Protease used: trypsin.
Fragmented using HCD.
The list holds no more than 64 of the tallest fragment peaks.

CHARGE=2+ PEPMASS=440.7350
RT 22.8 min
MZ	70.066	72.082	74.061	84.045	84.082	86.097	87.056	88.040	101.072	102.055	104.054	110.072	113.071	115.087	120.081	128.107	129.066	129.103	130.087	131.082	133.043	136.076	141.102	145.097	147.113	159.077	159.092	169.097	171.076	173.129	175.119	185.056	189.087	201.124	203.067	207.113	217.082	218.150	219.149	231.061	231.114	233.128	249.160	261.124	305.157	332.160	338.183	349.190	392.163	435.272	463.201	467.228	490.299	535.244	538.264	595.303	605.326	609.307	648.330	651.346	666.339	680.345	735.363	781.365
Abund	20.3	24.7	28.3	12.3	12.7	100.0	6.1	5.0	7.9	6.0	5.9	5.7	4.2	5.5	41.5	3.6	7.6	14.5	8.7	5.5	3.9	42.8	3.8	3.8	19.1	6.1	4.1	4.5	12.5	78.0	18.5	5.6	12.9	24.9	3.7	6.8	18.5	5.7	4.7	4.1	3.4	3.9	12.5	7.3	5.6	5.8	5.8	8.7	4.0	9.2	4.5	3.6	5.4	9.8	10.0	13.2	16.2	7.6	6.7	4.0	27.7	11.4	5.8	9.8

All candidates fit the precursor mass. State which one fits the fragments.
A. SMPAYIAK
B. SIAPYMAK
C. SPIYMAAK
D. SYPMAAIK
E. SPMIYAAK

It is B, SIAPYMAK.

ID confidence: 99%
Interpreted peaks:
86.097 Imm-L/I
173.129 a2
136.076 Imm-Y
201.124 b2
70.066 Imm-P
147.113 y1
129.103 y1-H2O
84.082 Imm-K-NH3
680.345 y6
130.087 y1-NH3
349.190 y3
609.307 y5
261.124 int(PY)
104.054 Imm-M
332.160 y3-NH3
218.150 y2
305.157 y5^2
463.201 int(APYM)
169.097 int(AP)
392.163 int(PYM)
233.128 int(PY-CO)
141.102 int(AP-CO)
Further peaks fit a co-eluting peptide: TDAC(cam)FIR, 2+, precursor 441.71. Ions: y1 175.119, b2 217.082, y3 435.272, y4 595.303, y5 666.339, y6 781.365